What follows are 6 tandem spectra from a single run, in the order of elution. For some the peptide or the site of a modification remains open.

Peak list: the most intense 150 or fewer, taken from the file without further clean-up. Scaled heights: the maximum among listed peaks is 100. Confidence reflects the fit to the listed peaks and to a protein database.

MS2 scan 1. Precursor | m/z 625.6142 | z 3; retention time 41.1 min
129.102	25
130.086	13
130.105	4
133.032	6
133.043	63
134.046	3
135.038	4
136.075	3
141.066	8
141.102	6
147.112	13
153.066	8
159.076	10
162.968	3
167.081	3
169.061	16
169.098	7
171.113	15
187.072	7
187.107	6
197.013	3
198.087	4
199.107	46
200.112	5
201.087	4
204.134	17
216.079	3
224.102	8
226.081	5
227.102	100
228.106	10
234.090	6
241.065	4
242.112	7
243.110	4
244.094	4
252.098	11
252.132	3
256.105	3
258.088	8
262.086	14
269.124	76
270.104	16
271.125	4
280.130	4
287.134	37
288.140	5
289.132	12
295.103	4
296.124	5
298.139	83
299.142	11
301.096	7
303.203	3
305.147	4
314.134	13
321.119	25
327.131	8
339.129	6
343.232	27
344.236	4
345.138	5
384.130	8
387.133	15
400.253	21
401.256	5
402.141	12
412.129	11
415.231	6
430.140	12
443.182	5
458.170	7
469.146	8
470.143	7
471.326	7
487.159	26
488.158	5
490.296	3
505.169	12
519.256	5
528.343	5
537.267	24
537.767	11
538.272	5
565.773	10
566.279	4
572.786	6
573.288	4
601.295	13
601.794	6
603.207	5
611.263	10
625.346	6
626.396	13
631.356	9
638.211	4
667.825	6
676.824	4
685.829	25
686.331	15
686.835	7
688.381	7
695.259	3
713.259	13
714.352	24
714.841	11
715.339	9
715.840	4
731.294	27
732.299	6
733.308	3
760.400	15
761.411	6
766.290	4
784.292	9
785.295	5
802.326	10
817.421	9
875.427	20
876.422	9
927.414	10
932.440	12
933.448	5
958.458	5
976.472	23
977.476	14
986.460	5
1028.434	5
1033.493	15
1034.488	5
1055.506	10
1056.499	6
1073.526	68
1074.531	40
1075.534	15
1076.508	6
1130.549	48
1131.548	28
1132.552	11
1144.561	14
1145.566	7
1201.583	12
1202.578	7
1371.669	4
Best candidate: E(+57.02)GTC(+57.02)PEAPTDEC(+57.02)KPVK
How sure: 0.50
Close rivals: (+57.02)-EGTC(+57.02)PEAPTDEC(+57.02)KPVK (0.35)
Same sequence; the site is what is uncertain.
Source protein: Serotransferrin (TF, P02787)
Species: Homo sapiens
Precursor neutral mass: 1873.821 Da
Fragment assignments under the best match: y(1)-H2O at 129.10, y(1)-NH3 at 130.09, y(1)-H2O iso1 at 130.11, C(cam) immonium at 133.04, C(cam) immonium iso1 at 134.05, y(1) at 147.11, a(1) at 159.08, b(2)-H2O at 226.08, b(2) at 244.09, internal PEA-H2O at 280.13, internal PTD-H2O at 296.12, internal PEA at 298.14, internal PEA iso1 at 299.14, internal PTD at 314.13, b(3)-H2O at 327.13, y(3) at 343.23, y(3) iso1 at 344.24, b(3) at 345.14, internal C(+57.02)PE at 387.13, internal C(+57.02)PEA at 458.17, y(4) at 471.33, b(4)-H2O at 487.16, b(4)-H2O iso1 at 488.16, b(4) at 505.17, y(9)²⁺ at 537.27, y(9)²⁺ iso1 at 537.77, y(9)²⁺ iso2 at 538.27, y(10)²⁺ at 572.79, y(10)²⁺ iso1 at 573.29, internal PTDEC(+57.02) at 603.21, internal PEAPTD at 611.26, y(5) at 631.36, y(12)-H2O²⁺ at 676.82, y(12)²⁺ at 685.83, y(12)²⁺ iso1 at 686.33, y(12)²⁺ iso2 at 686.84, b(6)-H2O at 713.26, y(6) at 760.40, b(7)-H2O at 784.29, b(7)-H2O iso1 at 785.30, y(7) at 875.43, y(8)-H2O at 958.46, y(8) at 976.47, y(8) iso1 at 977.48, y(9)-H2O at 1055.51, y(9) at 1073.53, y(9) iso1 at 1074.53, y(9) iso2 at 1075.53, y(10) at 1144.56, y(10) iso1 at 1145.57

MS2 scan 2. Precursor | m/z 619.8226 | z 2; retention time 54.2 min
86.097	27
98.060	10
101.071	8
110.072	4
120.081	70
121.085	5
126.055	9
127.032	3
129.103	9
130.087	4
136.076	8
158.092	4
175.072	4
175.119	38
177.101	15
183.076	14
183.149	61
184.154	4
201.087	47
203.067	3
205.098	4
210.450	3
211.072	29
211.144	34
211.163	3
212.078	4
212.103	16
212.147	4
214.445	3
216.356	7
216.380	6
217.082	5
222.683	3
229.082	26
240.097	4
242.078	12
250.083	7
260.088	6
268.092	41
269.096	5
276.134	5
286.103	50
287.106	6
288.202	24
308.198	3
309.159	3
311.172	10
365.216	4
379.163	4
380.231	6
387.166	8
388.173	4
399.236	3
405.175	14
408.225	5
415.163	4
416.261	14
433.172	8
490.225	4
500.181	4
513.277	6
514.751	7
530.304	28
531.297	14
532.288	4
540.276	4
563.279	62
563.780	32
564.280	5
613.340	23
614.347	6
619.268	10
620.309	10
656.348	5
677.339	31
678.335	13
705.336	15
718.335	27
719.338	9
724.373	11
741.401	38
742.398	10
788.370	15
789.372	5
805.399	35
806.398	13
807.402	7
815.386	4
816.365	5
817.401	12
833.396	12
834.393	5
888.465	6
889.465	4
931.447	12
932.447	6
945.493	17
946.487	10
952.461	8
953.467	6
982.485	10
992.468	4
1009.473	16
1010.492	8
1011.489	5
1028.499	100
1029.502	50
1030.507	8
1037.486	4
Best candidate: LPPNVVEES(+27.99)AR
How sure: 0.85
Precursor neutral mass: 1237.631 Da
Fragment assignments: L/I immonium at 86.10, y(1)-NH3 at 158.09, y(1) at 175.12, a(2) at 183.15, a(2) iso1 at 184.15, b(2) at 211.14, b(3) at 308.20, internal PNV at 311.17, internal PPNV at 408.23, y(4) at 490.23, y(9)²⁺ at 514.75, y(10)²⁺ at 563.28, y(10)²⁺ iso1 at 563.78, y(10)²⁺ iso2 at 564.28, y(6) at 718.34, y(6) iso1 at 719.34, y(7) at 817.40, y(8) at 931.45, y(8) iso1 at 932.45, y(9)-H2O at 1010.49, y(9)-H2O iso1 at 1011.49, y(9) at 1028.50, y(9) iso1 at 1029.50, y(9) iso2 at 1030.51

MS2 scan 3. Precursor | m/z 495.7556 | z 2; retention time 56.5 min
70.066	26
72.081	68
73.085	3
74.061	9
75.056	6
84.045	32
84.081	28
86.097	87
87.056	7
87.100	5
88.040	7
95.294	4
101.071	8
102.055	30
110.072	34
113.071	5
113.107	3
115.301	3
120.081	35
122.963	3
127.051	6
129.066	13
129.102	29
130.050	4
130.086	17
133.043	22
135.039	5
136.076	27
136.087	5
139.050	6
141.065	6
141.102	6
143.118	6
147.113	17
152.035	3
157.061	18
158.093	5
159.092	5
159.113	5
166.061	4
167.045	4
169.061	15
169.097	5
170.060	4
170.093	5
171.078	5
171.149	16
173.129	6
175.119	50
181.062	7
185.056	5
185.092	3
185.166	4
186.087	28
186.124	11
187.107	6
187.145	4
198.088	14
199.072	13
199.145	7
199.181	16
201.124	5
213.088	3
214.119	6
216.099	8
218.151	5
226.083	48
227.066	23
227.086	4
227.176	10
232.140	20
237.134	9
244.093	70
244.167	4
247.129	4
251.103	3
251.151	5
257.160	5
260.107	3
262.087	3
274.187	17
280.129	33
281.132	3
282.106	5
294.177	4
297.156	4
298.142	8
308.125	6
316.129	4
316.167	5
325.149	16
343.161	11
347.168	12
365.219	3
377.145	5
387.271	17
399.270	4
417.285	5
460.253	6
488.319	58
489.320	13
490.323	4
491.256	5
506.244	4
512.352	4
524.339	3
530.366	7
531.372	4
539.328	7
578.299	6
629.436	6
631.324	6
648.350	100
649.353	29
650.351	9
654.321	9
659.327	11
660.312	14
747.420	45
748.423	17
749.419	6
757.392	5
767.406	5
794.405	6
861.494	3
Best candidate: (+42.01)-SNVC(+57.02)TLVR
How sure: 0.85
Source protein: Neutrophil elastase (ELANE, P08246)
Species: Homo sapiens
Precursor neutral mass: 989.497 Da
Fragment assignments: V immonium at 72.08, V immonium iso1 at 73.09, T immonium at 74.06, L/I immonium at 86.10, N immonium at 87.06, L/I immonium iso1 at 87.10, a(1) at 102.06, b(1) at 130.05, C(cam) immonium at 133.04, y(1)-NH3 at 158.09, y(1) at 175.12, internal NV-CO at 186.12, internal NV at 214.12, a(2) at 216.10, b(2)-H2O at 226.08, b(2)-NH3 at 227.07, b(2)-H2O iso1 at 227.09, b(2) at 244.09, y(2)-NH3 at 257.16, internal VC(+57.02) at 260.11, internal C(+57.02)T at 262.09, y(2) at 274.19, y(5)-NH3²⁺ at 316.17, b(3)-H2O at 325.15, b(3) at 343.16, y(3) at 387.27, y(4) at 488.32, y(4) iso1 at 489.32, y(4) iso2 at 490.32, y(5)-NH3 at 631.32, y(5) at 648.35, y(5) iso1 at 649.35, y(5) iso2 at 650.35, y(6) at 747.42, y(6) iso1 at 748.42

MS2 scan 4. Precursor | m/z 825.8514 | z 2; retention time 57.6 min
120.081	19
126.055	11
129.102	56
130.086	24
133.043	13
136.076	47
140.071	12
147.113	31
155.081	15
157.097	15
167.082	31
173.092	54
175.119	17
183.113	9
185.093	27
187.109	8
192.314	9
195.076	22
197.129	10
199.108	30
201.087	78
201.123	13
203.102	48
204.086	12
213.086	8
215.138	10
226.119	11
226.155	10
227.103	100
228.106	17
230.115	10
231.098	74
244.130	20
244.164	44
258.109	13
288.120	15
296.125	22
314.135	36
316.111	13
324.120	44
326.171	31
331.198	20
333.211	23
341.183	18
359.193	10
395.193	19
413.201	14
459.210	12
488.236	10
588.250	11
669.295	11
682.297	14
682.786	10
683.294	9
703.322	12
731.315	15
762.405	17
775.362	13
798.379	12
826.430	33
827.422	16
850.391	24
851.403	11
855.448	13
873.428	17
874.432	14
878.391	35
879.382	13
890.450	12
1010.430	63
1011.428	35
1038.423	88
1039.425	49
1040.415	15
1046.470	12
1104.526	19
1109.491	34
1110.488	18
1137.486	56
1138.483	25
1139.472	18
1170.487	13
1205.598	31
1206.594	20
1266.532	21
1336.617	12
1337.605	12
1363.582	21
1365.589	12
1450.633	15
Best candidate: AESPEVC(+57.02)FNEES(+27.99)PK
How sure: 0.90
Source protein: Afamin (AFM, P43652)
Species: Homo sapiens
Precursor neutral mass: 1649.688 Da
Fragment assignments: F immonium at 120.08, y(1)-H2O at 129.10, y(1)-NH3 at 130.09, C(cam) immonium at 133.04, y(1) at 147.11, a(2) at 173.09, b(2) at 201.09, y(2)-H2O at 226.16, y(2) at 244.16, b(3) at 288.12, internal ESP-H2O at 296.13, internal ESP at 314.14, internal PEV at 326.17, y(3)-H2O at 341.18, y(3) at 359.19, internal SPEV at 413.20, y(4) at 488.24, y(11)²⁺ at 682.30, y(6) at 731.32, y(7) at 878.39, y(8) at 1038.42, y(8) iso1 at 1039.43, y(9) at 1137.49, y(9) iso1 at 1138.48, y(10) at 1266.53, y(11) at 1363.58, y(12) at 1450.63

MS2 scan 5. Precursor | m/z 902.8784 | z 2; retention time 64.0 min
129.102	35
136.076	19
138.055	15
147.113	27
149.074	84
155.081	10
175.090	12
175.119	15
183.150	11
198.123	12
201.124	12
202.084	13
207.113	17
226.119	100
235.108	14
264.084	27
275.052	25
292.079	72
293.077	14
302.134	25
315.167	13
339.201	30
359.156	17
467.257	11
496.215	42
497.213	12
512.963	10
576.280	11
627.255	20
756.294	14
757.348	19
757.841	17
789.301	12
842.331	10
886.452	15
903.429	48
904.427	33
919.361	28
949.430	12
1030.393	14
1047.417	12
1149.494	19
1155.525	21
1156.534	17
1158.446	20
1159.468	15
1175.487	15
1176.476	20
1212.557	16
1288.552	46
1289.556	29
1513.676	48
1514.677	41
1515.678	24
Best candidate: MC(+57.02)PQLQQYEMHGPEG
How sure: 0.99
Source protein: Alpha-2-macroglobulin (A2M, P01023)
Species: Homo sapiens
Precursor neutral mass: 1803.742 Da
Fragment assignments: Y immonium at 136.08, internal GP at 155.08, internal PQ-CO at 198.12, internal PQ at 226.12, a(2) at 264.08, b(2) at 292.08, y(3) at 302.13, internal PQL at 339.20, y(4) at 359.16, internal PQLQ at 467.26, y(5) at 496.22, y(6) at 627.26, y(7) at 756.29, y(13)²⁺ at 757.35, y(8) at 919.36, y(9)-NH3 at 1030.39, y(9) at 1047.42, y(10)-NH3 at 1158.45, y(10) at 1175.49, y(11) at 1288.55, y(11) iso1 at 1289.56, y(13) at 1513.68, y(13) iso1 at 1514.68, y(13) iso2 at 1515.68

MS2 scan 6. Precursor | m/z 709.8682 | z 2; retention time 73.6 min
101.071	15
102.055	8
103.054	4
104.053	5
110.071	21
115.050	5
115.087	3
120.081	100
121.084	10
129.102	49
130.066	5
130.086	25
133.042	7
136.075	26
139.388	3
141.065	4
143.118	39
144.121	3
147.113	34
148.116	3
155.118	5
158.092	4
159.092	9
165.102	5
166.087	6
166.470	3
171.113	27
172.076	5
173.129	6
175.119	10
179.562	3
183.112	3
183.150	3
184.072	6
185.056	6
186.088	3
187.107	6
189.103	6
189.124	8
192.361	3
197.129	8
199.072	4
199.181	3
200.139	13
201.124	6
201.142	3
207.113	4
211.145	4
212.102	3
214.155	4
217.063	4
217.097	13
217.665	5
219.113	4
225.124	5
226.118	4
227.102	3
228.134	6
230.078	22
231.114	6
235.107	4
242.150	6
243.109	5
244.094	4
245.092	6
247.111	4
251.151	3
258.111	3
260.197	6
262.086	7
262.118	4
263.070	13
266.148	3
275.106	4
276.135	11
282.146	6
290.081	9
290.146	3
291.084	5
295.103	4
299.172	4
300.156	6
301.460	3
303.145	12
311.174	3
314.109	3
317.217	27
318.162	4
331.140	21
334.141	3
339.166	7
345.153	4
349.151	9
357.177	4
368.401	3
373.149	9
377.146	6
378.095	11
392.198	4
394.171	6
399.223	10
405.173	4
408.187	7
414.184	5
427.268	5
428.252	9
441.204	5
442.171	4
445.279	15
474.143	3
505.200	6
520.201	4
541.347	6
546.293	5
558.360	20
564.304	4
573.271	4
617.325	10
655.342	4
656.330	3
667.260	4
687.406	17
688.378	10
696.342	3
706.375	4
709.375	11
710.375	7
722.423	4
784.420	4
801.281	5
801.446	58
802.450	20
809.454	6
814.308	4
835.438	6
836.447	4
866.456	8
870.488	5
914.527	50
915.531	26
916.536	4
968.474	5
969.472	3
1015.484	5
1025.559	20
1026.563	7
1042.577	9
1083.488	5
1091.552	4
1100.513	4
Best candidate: GGS(+27.99)FQLNELQGLK
How sure: 0.50
Close rivals: (+27.99)-GGSFQLNELQGLK (0.40)
Same sequence; the site is what is uncertain.
Source protein: Lactotransferrin (LTF, P02788)
Species: Homo sapiens
Precursor neutral mass: 1417.722 Da
Fragment assignments under the best match: Q immonium at 101.07, E immonium at 102.06, b(2) at 115.05, F immonium at 120.08, F immonium iso1 at 121.08, y(1)-H2O at 129.10, y(1)-NH3 at 130.09, y(1) at 147.11, y(1) iso1 at 148.12, b(3) at 230.08, y(2) at 260.20, internal LQG at 299.17, y(3) at 317.22, internal LNE-H2O at 339.17, a(4) at 349.15, internal LNE at 357.18, b(4) at 377.15, y(4)-H2O at 427.27, y(4)-NH3 at 428.25, y(4) at 445.28, b(5) at 505.20, y(5) at 558.36, y(6) at 687.41, y(7)-NH3 at 784.42, y(7) at 801.45, y(7) iso1 at 802.45, y(8) at 914.53, y(8) iso1 at 915.53, y(8) iso2 at 916.54, y(9)-NH3 at 1025.56, y(9)-NH3 iso1 at 1026.56, y(9) at 1042.58

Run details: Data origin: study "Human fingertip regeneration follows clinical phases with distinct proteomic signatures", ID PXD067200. Species: Homo sapiens. Sample conditions: material: wound fluid; clinical group: fingertip amputation wound; treatment: silicone finger cap. Proteins were cut into peptides with trypsin. Instrument of acquisition: Q Exactive HF.